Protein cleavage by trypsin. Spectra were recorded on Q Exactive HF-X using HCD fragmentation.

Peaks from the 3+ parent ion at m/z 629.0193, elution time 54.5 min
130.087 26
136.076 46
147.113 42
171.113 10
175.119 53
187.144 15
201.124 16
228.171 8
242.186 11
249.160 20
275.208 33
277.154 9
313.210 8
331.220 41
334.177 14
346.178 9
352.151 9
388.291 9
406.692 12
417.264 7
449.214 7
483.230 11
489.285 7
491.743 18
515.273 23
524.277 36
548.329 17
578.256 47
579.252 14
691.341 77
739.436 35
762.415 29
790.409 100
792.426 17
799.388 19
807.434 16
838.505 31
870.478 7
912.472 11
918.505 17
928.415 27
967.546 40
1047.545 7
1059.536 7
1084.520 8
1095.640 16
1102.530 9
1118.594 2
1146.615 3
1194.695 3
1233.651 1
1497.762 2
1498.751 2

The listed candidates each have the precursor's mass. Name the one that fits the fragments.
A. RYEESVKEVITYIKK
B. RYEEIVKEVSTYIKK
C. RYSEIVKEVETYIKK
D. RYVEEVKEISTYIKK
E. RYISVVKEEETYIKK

Option B.

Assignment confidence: 99%
Peak identities:
m/z 130.087: y1-NH3
m/z 136.076: immonium Y
m/z 147.113: y1
m/z 228.171: int. VK
m/z 242.186: int. IK
m/z 249.160: int. YI-CO
m/z 275.208: y2
m/z 277.154: int. YI
m/z 346.178: b5++
m/z 352.151: int. STY
m/z 388.291: y3
m/z 449.214: b3
m/z 515.273: b8-H2O++
m/z 524.277: b8++
m/z 548.329: y9++
m/z 578.256: b4
m/z 691.341: b5
m/z 739.436: y6
m/z 762.415: a6
m/z 790.409: b6
m/z 838.505: y7
m/z 918.505: b7
m/z 967.546: y8
m/z 1047.545: b8
m/z 1095.640: y9
m/z 1146.615: b9
m/z 1233.651: b10
m/z 1497.762: b12